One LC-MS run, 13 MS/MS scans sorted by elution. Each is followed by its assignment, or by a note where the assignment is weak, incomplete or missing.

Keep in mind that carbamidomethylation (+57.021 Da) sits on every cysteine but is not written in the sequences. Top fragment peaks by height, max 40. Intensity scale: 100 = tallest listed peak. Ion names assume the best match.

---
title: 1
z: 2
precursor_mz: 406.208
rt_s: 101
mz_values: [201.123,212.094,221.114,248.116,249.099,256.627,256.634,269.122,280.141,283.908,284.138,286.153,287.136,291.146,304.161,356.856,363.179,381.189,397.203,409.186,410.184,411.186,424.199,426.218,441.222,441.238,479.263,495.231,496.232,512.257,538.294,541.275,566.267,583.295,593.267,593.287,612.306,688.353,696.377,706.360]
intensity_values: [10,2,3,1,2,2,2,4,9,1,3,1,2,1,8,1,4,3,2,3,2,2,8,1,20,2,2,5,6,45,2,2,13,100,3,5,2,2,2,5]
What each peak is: 304.16: y2+ +ER, 441.22: y3+ +H, 512.26: y4+ +A, 256.63: y4++, 583.30: y5+ +A, 696.38: y6+ +I, 286.15: y2-H2O+, 287.14: y2-NH3+, 424.20: y3-NH3+, 495.23: y4-NH3+, 248.12: y4-NH3++, 566.27: y5-NH3+, 201.12: a2+, 397.20: prec-H2O++, 280.14: AAH internal, 409.19: AAHE internal
Putative IDs:
1) DIAAHER (prob. 0.95)
Explained intensity: 79%; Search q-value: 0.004

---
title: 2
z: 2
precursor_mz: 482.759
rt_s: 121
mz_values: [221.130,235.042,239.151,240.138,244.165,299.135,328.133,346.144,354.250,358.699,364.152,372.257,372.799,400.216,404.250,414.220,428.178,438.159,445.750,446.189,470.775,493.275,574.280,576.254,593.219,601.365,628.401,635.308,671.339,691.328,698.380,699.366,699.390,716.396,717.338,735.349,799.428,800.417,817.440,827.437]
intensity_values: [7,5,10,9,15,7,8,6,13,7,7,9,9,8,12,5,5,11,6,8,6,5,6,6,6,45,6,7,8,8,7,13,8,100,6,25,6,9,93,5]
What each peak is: 244.17: y2+ +PK, 372.26: y3+ +K, 601.37: y5+ +TQ, 716.40: y6+ +D, 358.70: y6++, 817.44: y7+ +T, 364.15: b3+ +FTD, 354.25: y3-H2O+, 698.38: y6-H2O+, 699.37: y6-NH3+, 799.43: y7-H2O+, 800.42: y7-NH3+, 400.22: y7-H2O++, 221.13: a2+, 446.19: TDTQ internal
Putative IDs:
1) FTDTQKPK (prob. 0.85)
Explained intensity: 64%; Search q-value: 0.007

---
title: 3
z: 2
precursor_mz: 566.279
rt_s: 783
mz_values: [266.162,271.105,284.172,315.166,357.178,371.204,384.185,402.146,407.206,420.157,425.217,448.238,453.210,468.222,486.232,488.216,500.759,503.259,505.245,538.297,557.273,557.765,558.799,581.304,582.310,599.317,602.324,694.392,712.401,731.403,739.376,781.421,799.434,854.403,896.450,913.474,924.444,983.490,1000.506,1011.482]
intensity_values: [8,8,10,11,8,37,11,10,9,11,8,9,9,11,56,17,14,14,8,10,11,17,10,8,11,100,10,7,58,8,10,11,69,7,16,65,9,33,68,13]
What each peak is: 371.20: y3+ +HSK, 486.23: y4+ +D, 599.32: y5+ +I, 712.40: y6+ +L, 913.47: y8+ +SN, 420.16: b4+, 468.22: y4-H2O+, 581.30: y5-H2O+, 694.39: y6-H2O+, 896.45: y8-NH3+, 448.24: y8-H2O++, 402.15: b4-H2O+, 557.27: prec-H2O++, 557.77: prec-NH3++, 315.17: SNL internal, 453.21: IDHS internal
Putative IDs:
1) M[Oxidation]ASNLIDHSK (prob. 0.90)
2) M[Oxidation]ANSLIDHSK (prob. 0.05)
Explained intensity: 53%; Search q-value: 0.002

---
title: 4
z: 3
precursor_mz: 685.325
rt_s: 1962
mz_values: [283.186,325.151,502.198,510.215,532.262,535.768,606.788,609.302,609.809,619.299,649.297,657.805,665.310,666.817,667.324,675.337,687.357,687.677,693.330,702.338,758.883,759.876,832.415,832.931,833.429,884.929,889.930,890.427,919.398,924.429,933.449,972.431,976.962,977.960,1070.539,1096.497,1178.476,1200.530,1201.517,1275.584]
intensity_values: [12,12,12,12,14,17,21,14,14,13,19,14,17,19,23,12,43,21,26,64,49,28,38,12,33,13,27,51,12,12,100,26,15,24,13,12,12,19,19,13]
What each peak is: no ion series assigned
Putative IDs: no confident match

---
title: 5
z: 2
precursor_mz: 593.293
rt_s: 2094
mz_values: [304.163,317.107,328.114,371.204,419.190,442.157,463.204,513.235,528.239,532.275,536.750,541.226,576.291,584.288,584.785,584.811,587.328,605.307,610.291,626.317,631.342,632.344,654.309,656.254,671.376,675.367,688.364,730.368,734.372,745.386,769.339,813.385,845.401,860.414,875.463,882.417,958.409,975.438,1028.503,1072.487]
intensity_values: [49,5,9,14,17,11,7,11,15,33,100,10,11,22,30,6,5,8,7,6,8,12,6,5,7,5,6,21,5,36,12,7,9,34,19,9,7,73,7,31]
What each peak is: 304.16: y2+ +ER, 419.19: y3+ +D, 532.28: y4+ +L, 875.46: y7+ +TEI, 541.23: b4+, 654.31: b5+ +I, 882.42: b7+ +LD, 513.24: a4+, 626.32: a5+, 584.29: prec-H2O++, 584.79: prec-NH3++
Putative IDs:
1) FYTEILDER (prob. 0.75)

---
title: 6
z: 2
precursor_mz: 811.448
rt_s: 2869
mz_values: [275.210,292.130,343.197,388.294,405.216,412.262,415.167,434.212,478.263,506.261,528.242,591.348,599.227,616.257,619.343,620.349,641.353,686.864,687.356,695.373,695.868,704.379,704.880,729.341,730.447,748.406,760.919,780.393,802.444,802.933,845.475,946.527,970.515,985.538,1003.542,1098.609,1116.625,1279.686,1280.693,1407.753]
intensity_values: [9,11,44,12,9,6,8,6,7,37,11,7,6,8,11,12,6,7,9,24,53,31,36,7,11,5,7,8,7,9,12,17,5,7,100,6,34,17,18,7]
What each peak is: no ion series assigned
Putative IDs: unknown

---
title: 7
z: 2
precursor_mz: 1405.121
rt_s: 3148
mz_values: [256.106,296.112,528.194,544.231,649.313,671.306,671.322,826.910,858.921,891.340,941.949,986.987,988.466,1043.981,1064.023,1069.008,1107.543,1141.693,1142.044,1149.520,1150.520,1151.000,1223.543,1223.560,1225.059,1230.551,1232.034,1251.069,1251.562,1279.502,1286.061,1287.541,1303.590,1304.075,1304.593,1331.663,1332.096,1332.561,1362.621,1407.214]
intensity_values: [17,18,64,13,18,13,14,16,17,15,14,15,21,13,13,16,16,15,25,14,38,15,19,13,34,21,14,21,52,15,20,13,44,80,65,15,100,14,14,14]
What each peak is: no ion series assigned
Putative IDs: no confident match

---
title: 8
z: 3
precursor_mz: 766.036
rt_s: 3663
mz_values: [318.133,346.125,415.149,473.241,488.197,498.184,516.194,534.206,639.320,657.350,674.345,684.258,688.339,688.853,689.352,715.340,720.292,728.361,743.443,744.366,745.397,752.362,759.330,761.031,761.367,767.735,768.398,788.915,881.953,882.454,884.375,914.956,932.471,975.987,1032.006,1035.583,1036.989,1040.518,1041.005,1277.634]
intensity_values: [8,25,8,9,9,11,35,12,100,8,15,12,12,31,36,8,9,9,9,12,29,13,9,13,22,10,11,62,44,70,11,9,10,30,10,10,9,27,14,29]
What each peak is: no ion series assigned
Putative IDs: no peptide assigned

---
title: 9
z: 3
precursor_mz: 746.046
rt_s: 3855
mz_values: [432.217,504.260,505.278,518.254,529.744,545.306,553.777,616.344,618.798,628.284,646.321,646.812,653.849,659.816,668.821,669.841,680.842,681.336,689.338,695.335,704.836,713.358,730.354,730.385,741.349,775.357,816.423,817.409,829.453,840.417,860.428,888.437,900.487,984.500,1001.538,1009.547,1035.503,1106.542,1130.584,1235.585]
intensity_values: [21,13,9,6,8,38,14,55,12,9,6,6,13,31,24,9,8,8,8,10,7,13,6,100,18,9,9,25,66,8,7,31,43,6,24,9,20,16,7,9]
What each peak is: no ion series assigned
Putative IDs: none found

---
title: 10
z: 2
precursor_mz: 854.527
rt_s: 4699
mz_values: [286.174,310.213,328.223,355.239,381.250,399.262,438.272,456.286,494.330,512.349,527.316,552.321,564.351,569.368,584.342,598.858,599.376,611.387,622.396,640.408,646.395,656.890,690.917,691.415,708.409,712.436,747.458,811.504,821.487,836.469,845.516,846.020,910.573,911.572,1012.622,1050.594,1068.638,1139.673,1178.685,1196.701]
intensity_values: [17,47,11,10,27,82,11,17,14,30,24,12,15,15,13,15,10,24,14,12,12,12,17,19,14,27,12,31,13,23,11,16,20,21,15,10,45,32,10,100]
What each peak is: no ion series assigned
Putative IDs: unassigned

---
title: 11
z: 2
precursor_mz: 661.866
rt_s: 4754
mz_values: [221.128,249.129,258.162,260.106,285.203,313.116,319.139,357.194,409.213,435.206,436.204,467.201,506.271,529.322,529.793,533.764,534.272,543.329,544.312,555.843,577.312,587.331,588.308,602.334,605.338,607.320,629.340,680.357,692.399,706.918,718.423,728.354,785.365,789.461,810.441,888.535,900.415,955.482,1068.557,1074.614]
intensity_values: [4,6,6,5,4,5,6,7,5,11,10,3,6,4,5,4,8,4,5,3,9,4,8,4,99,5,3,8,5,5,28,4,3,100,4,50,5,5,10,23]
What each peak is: 409.21: y3+ +YAR, 605.34: y5+ +PV, 718.42: y6+ +L, 789.46: y7+ +A, 888.54: y8+ +V, 1074.61: y9+ +W, 435.21: b3+ +TFW, 534.27: b4+ +V, 588.31: y5-NH3+, 221.13: a2+, 357.19: WVA internal
Putative IDs:
1) TFWVALPVYAR (prob. 0.98)
Explained intensity: 70%; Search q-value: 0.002

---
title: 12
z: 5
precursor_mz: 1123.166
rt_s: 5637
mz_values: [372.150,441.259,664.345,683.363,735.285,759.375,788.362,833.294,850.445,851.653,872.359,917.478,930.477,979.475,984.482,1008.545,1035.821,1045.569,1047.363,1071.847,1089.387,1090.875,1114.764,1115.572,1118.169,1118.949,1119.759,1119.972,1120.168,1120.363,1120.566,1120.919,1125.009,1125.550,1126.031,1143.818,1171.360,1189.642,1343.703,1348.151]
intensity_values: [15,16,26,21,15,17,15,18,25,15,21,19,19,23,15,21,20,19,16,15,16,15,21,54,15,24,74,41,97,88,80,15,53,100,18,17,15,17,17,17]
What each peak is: no ion series assigned
Putative IDs: none found

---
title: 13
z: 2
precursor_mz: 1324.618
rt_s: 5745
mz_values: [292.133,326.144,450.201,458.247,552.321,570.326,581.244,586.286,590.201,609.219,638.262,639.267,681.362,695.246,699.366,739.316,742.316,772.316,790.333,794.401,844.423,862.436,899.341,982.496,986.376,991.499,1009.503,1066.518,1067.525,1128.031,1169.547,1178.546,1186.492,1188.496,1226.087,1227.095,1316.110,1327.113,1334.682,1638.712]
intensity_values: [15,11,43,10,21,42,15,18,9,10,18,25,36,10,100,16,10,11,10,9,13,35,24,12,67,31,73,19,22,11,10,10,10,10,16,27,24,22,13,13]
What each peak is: no ion series assigned
Putative IDs: unidentified

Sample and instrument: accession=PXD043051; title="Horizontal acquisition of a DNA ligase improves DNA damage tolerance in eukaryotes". Organism: Adineta vaga. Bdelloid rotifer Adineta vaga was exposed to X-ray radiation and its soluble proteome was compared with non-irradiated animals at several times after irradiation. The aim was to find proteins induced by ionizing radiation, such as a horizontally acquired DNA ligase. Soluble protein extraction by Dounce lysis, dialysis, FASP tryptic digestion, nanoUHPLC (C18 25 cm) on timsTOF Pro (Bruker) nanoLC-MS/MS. Protease for the digest: trypsin. Note that the instrument was timsTOF Pro.